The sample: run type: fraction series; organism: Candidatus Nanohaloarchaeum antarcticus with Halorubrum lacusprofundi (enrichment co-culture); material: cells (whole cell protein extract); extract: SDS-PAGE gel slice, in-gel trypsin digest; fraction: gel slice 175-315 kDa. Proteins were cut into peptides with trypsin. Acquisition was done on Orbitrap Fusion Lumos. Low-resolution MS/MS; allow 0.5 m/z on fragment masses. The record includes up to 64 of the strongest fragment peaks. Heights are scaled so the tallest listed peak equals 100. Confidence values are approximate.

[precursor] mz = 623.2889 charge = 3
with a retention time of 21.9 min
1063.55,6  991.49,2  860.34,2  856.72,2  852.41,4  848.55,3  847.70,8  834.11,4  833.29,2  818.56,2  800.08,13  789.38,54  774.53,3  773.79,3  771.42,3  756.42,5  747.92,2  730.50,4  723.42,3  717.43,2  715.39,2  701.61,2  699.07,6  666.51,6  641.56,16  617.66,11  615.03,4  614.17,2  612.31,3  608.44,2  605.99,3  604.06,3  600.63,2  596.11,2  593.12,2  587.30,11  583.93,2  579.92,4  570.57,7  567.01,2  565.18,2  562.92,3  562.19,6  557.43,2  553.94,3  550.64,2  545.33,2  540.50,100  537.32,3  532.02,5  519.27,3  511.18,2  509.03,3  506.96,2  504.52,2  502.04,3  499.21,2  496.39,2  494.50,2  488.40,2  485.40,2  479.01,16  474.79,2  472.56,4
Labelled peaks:
y4: 537.32
y6: 723.42
y7: 852.41
y9(2+): 540.50
y11(2+): 641.56
y13(2+): 756.42
y14(2+): 800.08
b5: 587.30
b7: 789.38
y4-18: 519.27
b7-18: 771.42
precursor-18(3+): 617.66
Putative IDs: {"LRSDDSDAREGEQSFR": 0.99}
Chemical formula: C74H118N26O31; Matched intensity: 57%; Bonds covered: 7 of 15; Neutral mass: 1866.845 Da; Stretches of unproven order: L1-R2, S6-D7, A8-R9, G11-E12, Q13-R16